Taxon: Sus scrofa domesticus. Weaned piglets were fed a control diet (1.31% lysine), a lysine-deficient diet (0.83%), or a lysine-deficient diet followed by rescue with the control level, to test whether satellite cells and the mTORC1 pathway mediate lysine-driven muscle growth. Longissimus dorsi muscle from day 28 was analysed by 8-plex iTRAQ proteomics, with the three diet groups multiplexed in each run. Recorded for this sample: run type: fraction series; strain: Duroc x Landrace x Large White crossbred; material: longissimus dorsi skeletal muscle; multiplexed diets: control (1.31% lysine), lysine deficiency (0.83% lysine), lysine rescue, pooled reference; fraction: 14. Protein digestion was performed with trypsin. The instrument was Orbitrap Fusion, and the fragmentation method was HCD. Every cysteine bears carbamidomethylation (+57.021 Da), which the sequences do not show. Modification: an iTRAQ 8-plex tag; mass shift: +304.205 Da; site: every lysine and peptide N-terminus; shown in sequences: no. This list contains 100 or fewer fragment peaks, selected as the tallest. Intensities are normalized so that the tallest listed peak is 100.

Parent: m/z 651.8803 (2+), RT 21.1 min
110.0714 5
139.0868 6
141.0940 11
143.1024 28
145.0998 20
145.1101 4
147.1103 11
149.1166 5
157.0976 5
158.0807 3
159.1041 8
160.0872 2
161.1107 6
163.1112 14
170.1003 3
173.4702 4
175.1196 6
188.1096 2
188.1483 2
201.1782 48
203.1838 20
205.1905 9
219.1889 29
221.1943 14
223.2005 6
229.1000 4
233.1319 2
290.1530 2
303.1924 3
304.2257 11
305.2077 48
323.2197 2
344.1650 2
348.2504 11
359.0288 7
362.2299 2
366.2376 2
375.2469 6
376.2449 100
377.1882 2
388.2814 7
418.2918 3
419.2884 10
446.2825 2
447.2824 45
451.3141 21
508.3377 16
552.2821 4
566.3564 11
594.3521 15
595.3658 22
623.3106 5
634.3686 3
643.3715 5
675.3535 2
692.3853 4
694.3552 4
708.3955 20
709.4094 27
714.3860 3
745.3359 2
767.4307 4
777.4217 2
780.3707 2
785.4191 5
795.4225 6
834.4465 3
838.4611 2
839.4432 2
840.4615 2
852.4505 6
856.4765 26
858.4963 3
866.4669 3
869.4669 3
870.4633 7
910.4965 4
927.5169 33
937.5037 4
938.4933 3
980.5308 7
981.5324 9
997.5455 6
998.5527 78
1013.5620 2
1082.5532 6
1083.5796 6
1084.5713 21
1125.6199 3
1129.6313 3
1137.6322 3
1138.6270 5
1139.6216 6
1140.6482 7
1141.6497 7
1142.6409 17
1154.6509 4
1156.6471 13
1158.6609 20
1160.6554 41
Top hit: AAFNSGK - 0.99
Mods: only the fixed ones
Elemental formula: C44[13C]14H95N15[15N]2O16
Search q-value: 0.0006
Neutral mass: 1301.746 Da
Order taken from the database: none
Fragment annotation: {"376.2449": "b_1", "305.2077": "intact tag", "447.2824": "b_2", "927.5169": "y_6", "709.4094": "y_4", "856.4765": "y_5", "595.3658": "y_3", "451.3141": "y_1", "708.3955": "b_4", "508.3377": "y_2", "594.3521": "b_3", "566.3564": "a_3", "348.2504": "a_1", "419.2884": "a_2", "795.4225": "b_5", "852.4505": "b_6", "643.3715": "prec-NH3++", "767.4307": "a_5", "692.3853": "y_4-NH3", "910.4965": "y_6-NH3", "834.4465": "b_6-H2O", "777.4217": "b_5-H2O", "838.4611": "y_5-H2O", "839.4432": "y_5-NH3"}